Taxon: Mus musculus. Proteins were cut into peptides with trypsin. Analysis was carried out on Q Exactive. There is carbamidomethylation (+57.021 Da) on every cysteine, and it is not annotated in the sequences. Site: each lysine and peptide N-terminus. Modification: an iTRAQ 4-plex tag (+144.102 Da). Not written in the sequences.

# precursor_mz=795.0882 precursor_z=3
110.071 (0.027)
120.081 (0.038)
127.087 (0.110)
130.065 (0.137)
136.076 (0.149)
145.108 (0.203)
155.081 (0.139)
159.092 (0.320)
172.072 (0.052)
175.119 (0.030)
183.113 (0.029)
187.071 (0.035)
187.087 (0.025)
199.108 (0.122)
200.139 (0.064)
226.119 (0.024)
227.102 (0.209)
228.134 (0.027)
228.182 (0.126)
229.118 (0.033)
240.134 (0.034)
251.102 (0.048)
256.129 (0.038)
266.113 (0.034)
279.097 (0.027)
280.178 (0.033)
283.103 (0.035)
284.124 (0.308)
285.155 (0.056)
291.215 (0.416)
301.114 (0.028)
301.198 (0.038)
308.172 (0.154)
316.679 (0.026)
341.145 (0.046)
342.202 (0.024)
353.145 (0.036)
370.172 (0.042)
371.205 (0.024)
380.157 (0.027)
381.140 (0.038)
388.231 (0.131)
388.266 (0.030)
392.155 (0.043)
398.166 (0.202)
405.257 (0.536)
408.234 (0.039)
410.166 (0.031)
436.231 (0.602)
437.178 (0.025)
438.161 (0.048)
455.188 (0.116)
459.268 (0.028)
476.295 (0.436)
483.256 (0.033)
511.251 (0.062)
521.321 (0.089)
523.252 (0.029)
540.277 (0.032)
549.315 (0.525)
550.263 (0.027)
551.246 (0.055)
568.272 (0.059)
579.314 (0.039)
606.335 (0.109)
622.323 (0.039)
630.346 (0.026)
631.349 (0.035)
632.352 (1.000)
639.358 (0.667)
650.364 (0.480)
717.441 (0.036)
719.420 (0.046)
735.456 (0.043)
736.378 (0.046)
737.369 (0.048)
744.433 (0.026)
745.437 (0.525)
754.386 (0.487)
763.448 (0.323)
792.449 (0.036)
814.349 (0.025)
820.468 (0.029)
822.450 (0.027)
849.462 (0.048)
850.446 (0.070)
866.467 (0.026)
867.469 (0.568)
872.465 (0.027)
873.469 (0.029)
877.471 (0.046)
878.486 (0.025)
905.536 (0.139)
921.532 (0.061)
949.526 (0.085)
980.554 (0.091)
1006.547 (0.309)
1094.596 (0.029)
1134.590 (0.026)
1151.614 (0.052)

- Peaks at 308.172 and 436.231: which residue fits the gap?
  The two peaks differ by 128.059; this matches glutamine (Q), residue mass 128.059.

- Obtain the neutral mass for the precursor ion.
  Take the m/z, subtract 1.00728, multiply what remains by 3, and you get 2382.243 Da.

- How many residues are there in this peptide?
  Residues: 18.

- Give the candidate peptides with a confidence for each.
  YQITLWGPEGNILDYANK
Confidence: 0.99

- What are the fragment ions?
    291.22 y1
  405.26 y2
  476.30 y3
  639.36 y4
  754.39 y5
  867.47 y6
  980.55 y7
  1094.60 y8
  1151.61 y9
  308.17 b1
  436.23 b2
  549.32 b3
  650.36 b4
  763.45 b5
  949.53 b6
  1006.55 b7
  388.23 y2-NH3
  459.27 y3-NH3
  736.38 y5-H2O
  849.46 y6-H2O
  850.45 y6-NH3
  1134.59 y9-NH3
  632.35 b4-H2O
  745.44 b5-H2O
  280.18 a1
  408.23 a2
  521.32 a3
  735.46 a5
  921.53 a6
  127.09 internal-GP-CO
  155.08 internal-GP
  172.07 internal-GN
  187.07 internal-EG
  199.11 internal-PE-CO
  200.14 internal-NI-CO
  227.10 internal-PE
  228.13 internal-NI
  229.12 internal-LD
  251.10 internal-DY-CO
  266.11 internal-GPE-H2O
  279.10 internal-DY
  283.10 internal-EGN-H2O
  284.12 internal-GPE
  285.16 internal-GNI
  301.11 internal-EGN
  341.15 internal-GPEG
  342.20 internal-ILD
  398.17 internal-PEGN
  511.25 internal-PEGNI
  136.08 imm Y
  159.09 imm W
  145.11 cleaved tag

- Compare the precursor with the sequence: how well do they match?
  From the calculated m/z, 795.0894, an error of -1.5 ppm follows.

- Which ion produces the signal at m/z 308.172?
  Assignment for m/z 308.172: b1, i.e. the first residue (Y), charge 1+.

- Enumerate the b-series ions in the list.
  b1, b2, b3, b4, b5, b6 and b7.